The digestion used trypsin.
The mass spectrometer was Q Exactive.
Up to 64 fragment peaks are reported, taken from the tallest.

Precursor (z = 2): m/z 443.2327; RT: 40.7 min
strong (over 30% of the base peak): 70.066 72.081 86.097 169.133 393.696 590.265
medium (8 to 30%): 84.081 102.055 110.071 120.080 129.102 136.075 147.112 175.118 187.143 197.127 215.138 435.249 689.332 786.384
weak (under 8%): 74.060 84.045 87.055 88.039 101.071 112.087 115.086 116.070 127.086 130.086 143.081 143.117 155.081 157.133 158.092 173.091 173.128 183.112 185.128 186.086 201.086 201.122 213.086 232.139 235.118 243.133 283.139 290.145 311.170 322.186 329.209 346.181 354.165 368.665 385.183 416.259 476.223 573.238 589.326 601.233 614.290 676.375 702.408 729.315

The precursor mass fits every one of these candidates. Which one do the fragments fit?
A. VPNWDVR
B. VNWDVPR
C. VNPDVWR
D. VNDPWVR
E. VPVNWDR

E

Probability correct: 0.99
Peak identities: [(175.118, "y1 +R"), (290.145, "y2 +D"), (476.223, "y3 +W"), (590.265, "y4 +N"), (689.332, "y5 +V"), (786.384, "y6 +P"), (393.696, "y6++"), (197.127, "b2 +VP"), (158.092, "y1-NH3"), (573.238, "y4-NH3"), (385.183, "y6-NH3++"), (169.133, "a2"), (311.170, "internal PVN"), (70.066, "imm. P"), (72.081, "imm. V"), (87.055, "imm. N"), (88.039, "imm. D"), (112.087, "imm. R-NH3")]